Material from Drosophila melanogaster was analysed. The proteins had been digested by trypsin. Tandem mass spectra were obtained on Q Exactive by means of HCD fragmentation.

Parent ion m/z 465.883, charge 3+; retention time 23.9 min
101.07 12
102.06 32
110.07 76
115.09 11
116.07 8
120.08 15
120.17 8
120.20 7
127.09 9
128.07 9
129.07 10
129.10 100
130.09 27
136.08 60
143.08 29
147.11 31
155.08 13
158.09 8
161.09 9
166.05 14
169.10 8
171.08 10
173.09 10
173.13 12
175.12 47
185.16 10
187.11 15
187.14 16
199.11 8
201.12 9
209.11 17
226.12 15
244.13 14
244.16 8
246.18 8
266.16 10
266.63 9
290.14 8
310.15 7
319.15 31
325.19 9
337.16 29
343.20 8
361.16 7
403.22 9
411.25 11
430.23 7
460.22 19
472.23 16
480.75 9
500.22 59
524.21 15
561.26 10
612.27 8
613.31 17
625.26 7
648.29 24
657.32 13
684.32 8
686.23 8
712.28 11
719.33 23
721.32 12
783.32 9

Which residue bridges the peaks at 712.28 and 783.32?
Gap of 71.04 observed, consistent with residue mass 71.04 for alanine (A).

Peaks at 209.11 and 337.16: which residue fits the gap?
The residue matching the gap of 128.05 is glutamine (Q), residue mass 128.06.

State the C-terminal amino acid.
Arginine, i.e. R.

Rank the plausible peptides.
HAQYLASTSM[Oxidation]DR
How sure: 0.99

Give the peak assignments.
y1 at 175.12, y2 at 290.14, y4 at 524.21, y5 at 625.26, y6 at 712.28, y7 at 783.32, b2 at 209.11, b3 at 337.16, b4 at 500.22, b5 at 613.31, y1-NH3 at 158.09, y4-CH4SO at 460.22, y5-CH4SO at 561.26, y6-CH4SO at 648.29, y7-CH4SO at 719.33, b3-H2O at 319.15, a4 at 472.23, imm(Q) at 101.07, imm(H) at 110.07, imm(Y) at 136.08

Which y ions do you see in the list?
y1, y2, y4, y5, y6 and y7.